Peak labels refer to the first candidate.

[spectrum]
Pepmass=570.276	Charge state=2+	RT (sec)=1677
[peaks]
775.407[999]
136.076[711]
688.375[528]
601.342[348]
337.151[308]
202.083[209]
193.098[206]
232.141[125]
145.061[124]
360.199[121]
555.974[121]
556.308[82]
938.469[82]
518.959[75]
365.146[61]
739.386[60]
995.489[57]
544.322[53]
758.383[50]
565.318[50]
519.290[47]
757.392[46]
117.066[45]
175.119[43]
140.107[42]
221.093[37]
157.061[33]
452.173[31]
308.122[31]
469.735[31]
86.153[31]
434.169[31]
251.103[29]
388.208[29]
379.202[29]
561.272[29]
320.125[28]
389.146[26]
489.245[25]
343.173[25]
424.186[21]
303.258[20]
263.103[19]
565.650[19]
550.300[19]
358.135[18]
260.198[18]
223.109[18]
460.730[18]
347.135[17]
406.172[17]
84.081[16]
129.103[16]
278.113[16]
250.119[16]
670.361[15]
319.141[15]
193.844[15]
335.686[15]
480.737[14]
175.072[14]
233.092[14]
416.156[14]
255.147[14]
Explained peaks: y1 +R (175.119), y2 +G (232.141), y3 +Q (360.199), y4 +K[+56.0262] (544.322), y5 +G (601.342), y6 +S (688.375), y7 +S (775.407), y7^2 (388.208), y8 +Y (938.469), y8^2 (469.735), y9 +G (995.489), b2 +SG (145.061), b3 +G (202.083), b4 +Y (365.146), b5 +S (452.173), y3-NH3 (343.173), y6-H2O (670.361), y6-H2O^2 (335.686), y7-H2O (757.392), y7-NH3 (758.383), y7-H2O^2 (379.202), y8-H2O^2 (460.730), y9-H2O^2 (489.245), b4-H2O (347.135), b5-H2O (434.169), a2 (117.066), a4 (337.151), a5 (424.186), prec-H2O^2 (561.272), int SS-H2O (157.061), int SS (175.072), int GY-CO (193.098), int GY (221.093), int YS-CO (223.109), int YS-H2O (233.092), int YS (251.103), int GGY (278.113), int GYS (308.122), Y immonium (136.076)
Best candidate: SGGYSSGK[+56.0262]QGR [highly likely]
Modified residues: propionylation on K8
Calculated monoisotopic mass: 1138.5367 Da
Bond coverage: 9 of 10
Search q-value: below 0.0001
Protein: Protein disulfide-isomerase A6 (PDIA6, Q15084)
Species: Homo sapiens
Stretches of unproven order: S1-G2

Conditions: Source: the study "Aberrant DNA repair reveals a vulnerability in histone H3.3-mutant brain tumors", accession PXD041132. The biological source of the sample is Homo sapiens. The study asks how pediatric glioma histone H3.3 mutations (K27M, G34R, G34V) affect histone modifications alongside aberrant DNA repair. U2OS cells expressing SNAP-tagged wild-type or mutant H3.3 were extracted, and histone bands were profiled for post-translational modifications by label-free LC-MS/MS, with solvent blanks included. Experimental condition: strain: U2OS; material: cells (histone gel bands from total extract). For digestion, trypsin was used. Which instrument and fragmentation? Q Exactive HF and HCD.